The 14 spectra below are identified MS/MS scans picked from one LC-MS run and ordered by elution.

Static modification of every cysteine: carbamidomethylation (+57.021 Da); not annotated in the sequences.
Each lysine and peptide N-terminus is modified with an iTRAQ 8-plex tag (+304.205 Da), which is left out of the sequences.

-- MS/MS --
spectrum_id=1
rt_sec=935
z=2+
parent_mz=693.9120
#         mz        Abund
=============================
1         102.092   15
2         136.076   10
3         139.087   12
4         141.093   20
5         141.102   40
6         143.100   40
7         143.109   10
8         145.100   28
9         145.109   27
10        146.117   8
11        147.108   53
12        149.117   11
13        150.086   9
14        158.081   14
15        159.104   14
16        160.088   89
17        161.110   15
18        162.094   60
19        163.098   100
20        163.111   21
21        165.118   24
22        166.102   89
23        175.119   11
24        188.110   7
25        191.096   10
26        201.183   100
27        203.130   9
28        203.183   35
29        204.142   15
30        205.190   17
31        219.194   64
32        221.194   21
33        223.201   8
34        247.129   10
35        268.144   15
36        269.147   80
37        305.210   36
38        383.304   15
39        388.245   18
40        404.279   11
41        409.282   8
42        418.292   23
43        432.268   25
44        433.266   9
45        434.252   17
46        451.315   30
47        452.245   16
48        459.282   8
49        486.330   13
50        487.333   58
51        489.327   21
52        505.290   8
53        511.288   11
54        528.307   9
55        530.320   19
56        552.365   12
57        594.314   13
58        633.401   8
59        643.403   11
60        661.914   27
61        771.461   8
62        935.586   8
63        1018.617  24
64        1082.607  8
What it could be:
- M(ox)AAIQTK, good
PTMs: oxidation on M1 | Precursor mass error: -4.9 ppm | Stretches of unproven order: I4-Q5
Fragment ions:
305.210,whole tag
388.245,y4-H2O^2
451.315,y1
452.245,b1
459.282,y6-H2O^2
530.320,b3-CH4SO
552.365,y2
594.314,b3
643.403,b4-CH4SO
661.914,parent-CH4SO^2
771.461,b5-CH4SO
935.586,y6

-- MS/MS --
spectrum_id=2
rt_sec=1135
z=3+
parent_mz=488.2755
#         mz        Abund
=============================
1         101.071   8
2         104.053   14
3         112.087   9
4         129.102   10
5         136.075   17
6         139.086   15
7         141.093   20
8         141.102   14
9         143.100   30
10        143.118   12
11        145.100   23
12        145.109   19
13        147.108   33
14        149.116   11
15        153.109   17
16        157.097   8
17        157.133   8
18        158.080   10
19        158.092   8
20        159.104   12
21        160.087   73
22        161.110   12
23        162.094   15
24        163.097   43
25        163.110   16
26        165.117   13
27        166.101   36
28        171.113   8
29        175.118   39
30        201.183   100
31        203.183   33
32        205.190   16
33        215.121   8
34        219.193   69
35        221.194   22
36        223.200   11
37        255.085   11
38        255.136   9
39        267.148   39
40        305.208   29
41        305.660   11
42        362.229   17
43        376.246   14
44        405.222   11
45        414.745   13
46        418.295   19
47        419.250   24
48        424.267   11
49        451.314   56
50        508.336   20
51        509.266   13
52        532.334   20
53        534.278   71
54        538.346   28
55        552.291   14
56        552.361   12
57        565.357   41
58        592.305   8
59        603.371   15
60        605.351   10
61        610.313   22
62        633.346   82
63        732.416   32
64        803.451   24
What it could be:
- GM(ox)TMAISK, good
PTMs: oxidation on M2 | Precursor mass error: -6.7 ppm | Stretches of unproven order: M4-I6
Fragment ions:
104.053,imm. M
305.208,whole tag
362.229,b1
451.314,y1
509.266,b2
538.346,y2
592.305,b3-H2O
610.313,b3

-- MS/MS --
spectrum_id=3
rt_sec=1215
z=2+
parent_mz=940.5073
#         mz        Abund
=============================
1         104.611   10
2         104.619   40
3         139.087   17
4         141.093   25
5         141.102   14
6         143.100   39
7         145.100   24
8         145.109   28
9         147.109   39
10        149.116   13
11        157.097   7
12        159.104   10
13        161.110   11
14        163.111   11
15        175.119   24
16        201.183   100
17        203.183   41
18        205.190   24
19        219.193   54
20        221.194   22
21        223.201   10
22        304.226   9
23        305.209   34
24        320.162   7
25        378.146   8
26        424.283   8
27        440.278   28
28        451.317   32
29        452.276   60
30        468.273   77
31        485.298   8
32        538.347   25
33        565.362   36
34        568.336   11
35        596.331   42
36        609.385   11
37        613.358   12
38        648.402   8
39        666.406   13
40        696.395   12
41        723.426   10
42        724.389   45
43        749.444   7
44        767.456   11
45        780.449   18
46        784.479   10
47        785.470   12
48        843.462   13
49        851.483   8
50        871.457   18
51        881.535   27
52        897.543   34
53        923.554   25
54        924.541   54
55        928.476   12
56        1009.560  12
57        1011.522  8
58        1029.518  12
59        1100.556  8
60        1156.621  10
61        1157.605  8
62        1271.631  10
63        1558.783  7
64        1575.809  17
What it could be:
- YQQFGTAGNASK, firm
PTMs: only the fixed ones | Precursor mass error: -2.6 ppm | Stretches of unproven order: none
Fragment ions:
305.209,whole tag
440.278,a1
451.317,y1
468.273,b1
538.347,y2
568.336,a2
596.331,b2
609.385,y3
696.395,a3
723.426,y4
724.389,b3
780.449,y5
843.462,a4
851.483,y6
871.457,b4
928.476,b5
1009.560,y8
1011.522,b6-H2O
1029.518,b6
1100.556,b7
1156.621,y9
1271.631,b9

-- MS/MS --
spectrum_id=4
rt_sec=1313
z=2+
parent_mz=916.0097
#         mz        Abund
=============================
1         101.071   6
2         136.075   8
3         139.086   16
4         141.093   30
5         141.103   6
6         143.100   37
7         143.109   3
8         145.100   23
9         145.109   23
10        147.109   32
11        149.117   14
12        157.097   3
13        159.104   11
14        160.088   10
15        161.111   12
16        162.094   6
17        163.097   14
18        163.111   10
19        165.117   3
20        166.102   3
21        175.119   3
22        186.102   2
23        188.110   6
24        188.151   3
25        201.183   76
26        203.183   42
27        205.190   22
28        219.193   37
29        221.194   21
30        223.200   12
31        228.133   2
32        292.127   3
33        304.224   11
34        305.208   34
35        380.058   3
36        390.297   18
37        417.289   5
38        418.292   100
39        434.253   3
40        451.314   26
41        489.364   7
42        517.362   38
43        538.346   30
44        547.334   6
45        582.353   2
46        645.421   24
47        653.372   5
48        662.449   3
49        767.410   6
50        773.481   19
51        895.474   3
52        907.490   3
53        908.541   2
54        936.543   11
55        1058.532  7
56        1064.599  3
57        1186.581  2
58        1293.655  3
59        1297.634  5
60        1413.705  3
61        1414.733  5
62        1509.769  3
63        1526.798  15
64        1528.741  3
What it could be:
- LVQQYQNDSK, firm
PTMs: only the fixed ones | Precursor mass error: -2.6 ppm | Stretches of unproven order: none
Fragment ions:
101.071,imm. Q
136.075,imm. Y
305.208,whole tag
390.297,a1
418.292,b1
451.314,y1
489.364,a2
517.362,b2
538.346,y2
645.421,b3
653.372,y3
767.410,y4
773.481,b4
895.474,y5
907.490,parent-NH3^2
908.541,a5
936.543,b5
1058.532,y6
1064.599,b6
1186.581,y7
1293.655,b8
1297.634,y8-NH3
1413.705,y9

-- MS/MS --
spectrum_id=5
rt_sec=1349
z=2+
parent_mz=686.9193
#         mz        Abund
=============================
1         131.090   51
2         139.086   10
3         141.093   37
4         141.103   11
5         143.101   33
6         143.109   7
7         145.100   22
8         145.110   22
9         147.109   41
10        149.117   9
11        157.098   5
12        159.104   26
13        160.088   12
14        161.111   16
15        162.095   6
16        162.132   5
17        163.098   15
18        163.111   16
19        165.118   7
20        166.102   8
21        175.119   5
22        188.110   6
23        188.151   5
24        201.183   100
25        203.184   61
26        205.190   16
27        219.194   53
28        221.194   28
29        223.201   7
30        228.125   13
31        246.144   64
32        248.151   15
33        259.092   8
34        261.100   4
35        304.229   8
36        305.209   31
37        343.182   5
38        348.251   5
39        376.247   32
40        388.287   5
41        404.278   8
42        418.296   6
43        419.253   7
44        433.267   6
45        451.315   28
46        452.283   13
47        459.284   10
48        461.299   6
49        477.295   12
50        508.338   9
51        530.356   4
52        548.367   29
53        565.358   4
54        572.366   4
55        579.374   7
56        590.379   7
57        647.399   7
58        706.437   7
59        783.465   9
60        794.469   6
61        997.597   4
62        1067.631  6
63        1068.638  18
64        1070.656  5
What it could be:
- ATIGFAGK, good
PTMs: only the fixed ones | Precursor mass error: -6.9 ppm | Stretches of unproven order: none
Fragment ions:
305.209,whole tag
348.251,a1
376.247,b1
451.315,y1
459.284,b2-H2O
477.295,b2
508.338,y2
572.366,b3-H2O
579.374,y3
590.379,b3
647.399,b4
783.465,y5
794.469,b5
997.597,y7

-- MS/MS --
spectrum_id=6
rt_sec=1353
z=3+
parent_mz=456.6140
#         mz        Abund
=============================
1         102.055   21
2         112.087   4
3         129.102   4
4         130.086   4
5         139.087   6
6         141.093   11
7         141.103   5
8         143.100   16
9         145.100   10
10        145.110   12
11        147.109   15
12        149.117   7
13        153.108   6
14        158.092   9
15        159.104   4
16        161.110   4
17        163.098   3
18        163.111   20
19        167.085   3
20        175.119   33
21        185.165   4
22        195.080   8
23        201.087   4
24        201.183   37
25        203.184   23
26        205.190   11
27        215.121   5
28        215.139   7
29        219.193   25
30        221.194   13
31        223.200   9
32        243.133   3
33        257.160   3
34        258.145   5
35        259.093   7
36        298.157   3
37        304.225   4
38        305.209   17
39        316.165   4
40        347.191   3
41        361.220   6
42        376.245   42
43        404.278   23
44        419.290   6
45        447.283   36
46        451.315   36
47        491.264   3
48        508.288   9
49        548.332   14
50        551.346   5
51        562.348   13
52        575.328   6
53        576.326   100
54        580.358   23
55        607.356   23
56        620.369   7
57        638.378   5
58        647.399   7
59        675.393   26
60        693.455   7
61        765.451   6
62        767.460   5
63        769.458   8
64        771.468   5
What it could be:
- AAEVLEK, firm
PTMs: only the fixed ones | Precursor mass error: -5.8 ppm | Stretches of unproven order: none
Fragment ions:
102.055,imm. E
305.209,whole tag
376.245,b1
419.290,a2
447.283,b2
451.315,y1
548.332,a3
562.348,y2-H2O
576.326,b3
580.358,y2
647.399,a4
675.393,b4

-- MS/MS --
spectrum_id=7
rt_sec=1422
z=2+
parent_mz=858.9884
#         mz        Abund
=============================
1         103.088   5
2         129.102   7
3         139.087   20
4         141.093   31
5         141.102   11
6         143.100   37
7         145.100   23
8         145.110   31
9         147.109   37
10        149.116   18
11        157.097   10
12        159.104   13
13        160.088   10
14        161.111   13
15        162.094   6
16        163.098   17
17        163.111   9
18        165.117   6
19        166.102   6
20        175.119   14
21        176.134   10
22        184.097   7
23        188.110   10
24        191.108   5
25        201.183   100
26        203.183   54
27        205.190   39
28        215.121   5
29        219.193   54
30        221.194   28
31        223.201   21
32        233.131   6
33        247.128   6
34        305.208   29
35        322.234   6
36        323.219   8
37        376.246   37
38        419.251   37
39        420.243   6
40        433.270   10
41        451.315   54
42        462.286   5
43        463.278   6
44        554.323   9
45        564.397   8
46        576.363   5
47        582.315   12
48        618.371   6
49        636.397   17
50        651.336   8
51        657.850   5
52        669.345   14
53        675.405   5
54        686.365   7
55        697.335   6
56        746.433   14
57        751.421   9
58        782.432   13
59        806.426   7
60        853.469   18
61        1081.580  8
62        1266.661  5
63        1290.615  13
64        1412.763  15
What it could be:
- NYSLAIDGQK, firm
PTMs: only the fixed ones | Precursor mass error: -2.6 ppm | Stretches of unproven order: G8-Q9
Fragment ions:
305.208,whole tag
419.251,b1
451.315,y1
554.323,a2
582.315,b2
636.397,y3
651.336,b3-H2O
669.345,b3
751.421,y4
782.432,b4
853.469,b5
1081.580,b7
1266.661,b9

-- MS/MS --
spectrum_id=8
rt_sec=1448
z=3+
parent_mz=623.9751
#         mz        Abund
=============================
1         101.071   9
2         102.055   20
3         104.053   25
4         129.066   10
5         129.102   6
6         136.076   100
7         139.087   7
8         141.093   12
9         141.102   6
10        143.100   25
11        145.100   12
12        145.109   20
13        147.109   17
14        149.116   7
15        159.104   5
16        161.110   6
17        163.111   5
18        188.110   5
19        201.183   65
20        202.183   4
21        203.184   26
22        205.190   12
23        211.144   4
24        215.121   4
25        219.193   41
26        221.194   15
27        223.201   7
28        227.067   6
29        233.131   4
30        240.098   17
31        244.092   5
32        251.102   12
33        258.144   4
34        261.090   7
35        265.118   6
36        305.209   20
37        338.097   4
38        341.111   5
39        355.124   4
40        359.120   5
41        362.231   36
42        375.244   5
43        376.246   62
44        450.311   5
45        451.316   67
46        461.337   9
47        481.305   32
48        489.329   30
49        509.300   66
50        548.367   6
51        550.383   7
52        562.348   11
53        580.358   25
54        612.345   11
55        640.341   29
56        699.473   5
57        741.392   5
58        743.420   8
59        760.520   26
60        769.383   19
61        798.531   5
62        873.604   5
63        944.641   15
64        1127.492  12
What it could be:
- GFMEQDDYEK, firm
PTMs: only the fixed ones | Precursor mass error: -2.2 ppm | Stretches of unproven order: Q5-D7
Fragment ions:
101.071,imm. Q
102.055,imm. E
104.053,imm. M
136.076,imm. Y
244.092,QD internal
261.090,ME internal
305.209,whole tag
359.120,QDD internal
362.231,b1
451.316,y1
481.305,a2
509.300,b2
562.348,y2-H2O
580.358,y2
612.345,a3
640.341,b3
741.392,a4
743.420,y3
769.383,b4
1127.492,b7

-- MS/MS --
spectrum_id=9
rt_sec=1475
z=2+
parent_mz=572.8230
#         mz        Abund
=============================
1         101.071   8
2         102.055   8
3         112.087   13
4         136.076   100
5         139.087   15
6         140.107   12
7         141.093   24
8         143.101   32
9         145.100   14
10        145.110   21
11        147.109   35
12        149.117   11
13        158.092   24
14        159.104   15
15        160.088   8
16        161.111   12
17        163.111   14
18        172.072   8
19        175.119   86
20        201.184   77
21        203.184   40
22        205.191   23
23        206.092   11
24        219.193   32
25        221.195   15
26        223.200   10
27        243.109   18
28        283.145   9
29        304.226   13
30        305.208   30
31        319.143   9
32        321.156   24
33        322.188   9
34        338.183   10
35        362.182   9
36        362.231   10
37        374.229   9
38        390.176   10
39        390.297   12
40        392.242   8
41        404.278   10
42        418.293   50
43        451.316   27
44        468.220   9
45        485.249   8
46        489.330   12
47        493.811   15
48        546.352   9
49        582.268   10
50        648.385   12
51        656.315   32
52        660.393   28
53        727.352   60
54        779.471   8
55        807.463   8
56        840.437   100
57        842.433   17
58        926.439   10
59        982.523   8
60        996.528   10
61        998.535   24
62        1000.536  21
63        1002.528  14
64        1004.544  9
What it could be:
- IAGNFYR, firm
PTMs: only the fixed ones | Precursor mass error: -2.5 ppm | Stretches of unproven order: none
Fragment ions:
112.087,imm. R-NH3
136.076,imm. Y
158.092,y1-NH3
175.119,y1
243.109,AGN internal
321.156,y2-NH3
338.183,y2
390.176,AGNF internal
390.297,a1
418.293,b1
468.220,y3-NH3
485.249,y3
489.330,b2
546.352,b3
582.268,y4-NH3
656.315,y5
660.393,b4
727.352,y6
779.471,a5
807.463,b5

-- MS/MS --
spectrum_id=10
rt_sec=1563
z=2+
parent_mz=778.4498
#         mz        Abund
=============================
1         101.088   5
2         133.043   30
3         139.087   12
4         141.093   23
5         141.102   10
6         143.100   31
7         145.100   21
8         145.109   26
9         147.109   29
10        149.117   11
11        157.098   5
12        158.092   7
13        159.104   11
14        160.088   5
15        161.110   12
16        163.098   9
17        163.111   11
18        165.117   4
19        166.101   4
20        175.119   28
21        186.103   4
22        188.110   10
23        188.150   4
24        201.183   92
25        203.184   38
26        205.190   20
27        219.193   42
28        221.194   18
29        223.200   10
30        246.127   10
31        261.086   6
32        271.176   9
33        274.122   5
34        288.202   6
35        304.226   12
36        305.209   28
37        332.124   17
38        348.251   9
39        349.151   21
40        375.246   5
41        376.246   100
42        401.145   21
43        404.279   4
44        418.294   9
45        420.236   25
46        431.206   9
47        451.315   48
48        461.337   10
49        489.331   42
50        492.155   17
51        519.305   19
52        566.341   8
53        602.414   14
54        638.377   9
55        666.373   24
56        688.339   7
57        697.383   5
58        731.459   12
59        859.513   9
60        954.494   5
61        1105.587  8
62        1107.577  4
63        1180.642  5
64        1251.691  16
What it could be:
- AIIEQMDK, firm
PTMs: only the fixed ones | Precursor mass error: -3.2 ppm | Stretches of unproven order: none
Fragment ions:
305.209,whole tag
348.251,a1
376.246,b1
451.315,y1
461.337,a2
489.331,b2
566.341,y2
602.414,b3
697.383,y3
731.459,b4
859.513,b5
954.494,y5
1105.587,b7
1180.642,y7

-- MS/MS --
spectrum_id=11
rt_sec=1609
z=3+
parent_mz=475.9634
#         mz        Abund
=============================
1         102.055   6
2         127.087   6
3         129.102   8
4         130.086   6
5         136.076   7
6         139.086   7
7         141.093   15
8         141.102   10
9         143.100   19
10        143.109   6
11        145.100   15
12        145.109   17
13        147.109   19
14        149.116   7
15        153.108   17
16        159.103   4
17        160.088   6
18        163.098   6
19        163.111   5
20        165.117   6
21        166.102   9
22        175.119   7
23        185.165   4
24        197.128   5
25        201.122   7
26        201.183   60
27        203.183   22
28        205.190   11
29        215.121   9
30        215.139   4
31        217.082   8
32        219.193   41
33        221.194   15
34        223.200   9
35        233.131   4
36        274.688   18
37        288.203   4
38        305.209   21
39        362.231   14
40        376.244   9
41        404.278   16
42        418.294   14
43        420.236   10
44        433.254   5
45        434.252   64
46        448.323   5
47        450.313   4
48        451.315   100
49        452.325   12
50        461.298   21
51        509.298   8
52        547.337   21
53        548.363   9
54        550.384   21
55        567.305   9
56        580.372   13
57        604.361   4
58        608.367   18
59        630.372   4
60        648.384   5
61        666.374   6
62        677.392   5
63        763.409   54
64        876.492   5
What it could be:
- EITDLVK, firm
PTMs: only the fixed ones | Precursor mass error: -1.1 ppm | Stretches of unproven order: none
Fragment ions:
102.055,imm. E
305.209,whole tag
434.252,b1
451.315,y1
547.337,b2
550.384,y2
630.372,b3-H2O
648.384,b3
763.409,b4
876.492,b5

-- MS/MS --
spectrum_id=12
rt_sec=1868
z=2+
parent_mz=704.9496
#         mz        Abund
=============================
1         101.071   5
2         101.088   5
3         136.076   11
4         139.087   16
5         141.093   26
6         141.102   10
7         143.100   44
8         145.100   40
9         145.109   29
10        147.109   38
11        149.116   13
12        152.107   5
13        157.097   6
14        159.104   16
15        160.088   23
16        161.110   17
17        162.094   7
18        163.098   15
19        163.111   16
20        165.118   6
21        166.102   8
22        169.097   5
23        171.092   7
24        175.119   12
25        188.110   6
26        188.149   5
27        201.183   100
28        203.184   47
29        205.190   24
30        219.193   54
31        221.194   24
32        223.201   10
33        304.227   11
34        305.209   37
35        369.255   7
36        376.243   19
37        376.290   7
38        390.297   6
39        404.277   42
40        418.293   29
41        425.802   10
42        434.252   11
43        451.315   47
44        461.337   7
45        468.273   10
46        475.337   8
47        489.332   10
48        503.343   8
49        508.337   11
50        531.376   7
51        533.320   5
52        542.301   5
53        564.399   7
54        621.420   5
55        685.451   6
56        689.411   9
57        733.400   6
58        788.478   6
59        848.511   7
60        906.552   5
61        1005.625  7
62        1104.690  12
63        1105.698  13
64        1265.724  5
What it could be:
- VVGEVLGK, good
PTMs: only the fixed ones | Precursor mass error: -4.6 ppm | Stretches of unproven order: G3-E4
Fragment ions:
305.209,whole tag
404.277,b1
451.315,y1
503.343,b2
508.337,y2
621.420,y3
689.411,b4
788.478,b5
906.552,y6
1005.625,y7

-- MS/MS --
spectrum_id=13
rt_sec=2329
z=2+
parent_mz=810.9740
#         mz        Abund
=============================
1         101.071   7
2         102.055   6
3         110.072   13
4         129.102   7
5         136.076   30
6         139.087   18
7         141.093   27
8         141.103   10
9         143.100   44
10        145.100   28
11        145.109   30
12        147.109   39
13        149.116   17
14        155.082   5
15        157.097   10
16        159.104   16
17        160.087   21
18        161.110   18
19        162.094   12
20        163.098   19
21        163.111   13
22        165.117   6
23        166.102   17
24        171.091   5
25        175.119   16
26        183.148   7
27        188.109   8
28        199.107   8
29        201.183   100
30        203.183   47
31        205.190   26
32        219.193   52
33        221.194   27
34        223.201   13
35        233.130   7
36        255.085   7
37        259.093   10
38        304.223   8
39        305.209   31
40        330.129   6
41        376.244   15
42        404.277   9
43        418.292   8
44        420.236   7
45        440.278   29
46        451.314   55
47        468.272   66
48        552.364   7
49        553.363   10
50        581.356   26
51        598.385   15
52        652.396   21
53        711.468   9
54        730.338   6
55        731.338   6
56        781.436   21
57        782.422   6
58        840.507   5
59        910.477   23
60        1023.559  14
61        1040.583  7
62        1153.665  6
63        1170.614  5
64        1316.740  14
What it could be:
- YLAEELFK, firm
PTMs: only the fixed ones | Precursor mass error: -3.1 ppm | Stretches of unproven order: none
Fragment ions:
102.055,imm. E
136.076,imm. Y
305.209,whole tag
330.129,AEE internal
440.278,a1
451.314,y1
468.272,b1
553.363,a2
581.356,b2
598.385,y2
652.396,b3
711.468,y3
781.436,b4
840.507,y4
910.477,b5
1023.559,b6
1040.583,y6
1153.665,y7
1170.614,b7

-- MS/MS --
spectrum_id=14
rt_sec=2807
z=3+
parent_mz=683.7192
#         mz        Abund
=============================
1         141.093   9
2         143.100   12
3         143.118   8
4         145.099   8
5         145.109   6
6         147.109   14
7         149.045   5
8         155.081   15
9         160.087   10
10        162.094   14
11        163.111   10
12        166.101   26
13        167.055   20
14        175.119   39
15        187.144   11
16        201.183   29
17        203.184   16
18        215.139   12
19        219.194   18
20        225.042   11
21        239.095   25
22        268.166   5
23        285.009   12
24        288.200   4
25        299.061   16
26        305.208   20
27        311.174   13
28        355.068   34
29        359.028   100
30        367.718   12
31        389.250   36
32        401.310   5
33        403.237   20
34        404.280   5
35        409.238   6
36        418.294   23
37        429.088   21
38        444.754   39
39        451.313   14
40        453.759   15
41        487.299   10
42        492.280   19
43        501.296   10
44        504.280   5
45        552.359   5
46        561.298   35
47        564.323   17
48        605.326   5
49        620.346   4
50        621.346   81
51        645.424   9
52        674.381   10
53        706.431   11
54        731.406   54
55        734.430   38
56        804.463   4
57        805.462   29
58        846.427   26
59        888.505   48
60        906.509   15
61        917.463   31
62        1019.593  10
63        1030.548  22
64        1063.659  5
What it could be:
- STAGIATLLADGIGDTIR, firm
PTMs: only the fixed ones | Precursor mass error: -3.1 ppm | Stretches of unproven order: S1-A3
Fragment ions:
175.119,y1
187.144,TL-CO internal
215.139,TL internal
288.200,y2
305.208,whole tag
389.250,y3
504.280,y4
561.298,y5
564.323,b3
621.346,b4
674.381,y6
706.431,a5
731.406,y7
734.430,b5
805.462,b6
846.427,y8
888.505,b7-H2O
906.509,b7
917.463,y9
1019.593,b8
1030.548,y10

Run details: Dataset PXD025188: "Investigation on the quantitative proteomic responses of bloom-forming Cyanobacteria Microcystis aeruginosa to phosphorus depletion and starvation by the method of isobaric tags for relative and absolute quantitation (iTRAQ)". The sample is from Microcystis aeruginosa. Sample conditions: strain: FACHB-905; material: cells; medium: BG-11 with varied phosphorus; time: 7 days; mixed conditions: phosphorus 5.4 mg/L (2 replicates), 0.054 mg/L (3 replicates), 0 mg/L (3 replicates); fraction: SCX fraction 7. The enzyme used for digestion was trypsin. Spectra were recorded on Q Exactive HF using HCD fragmentation.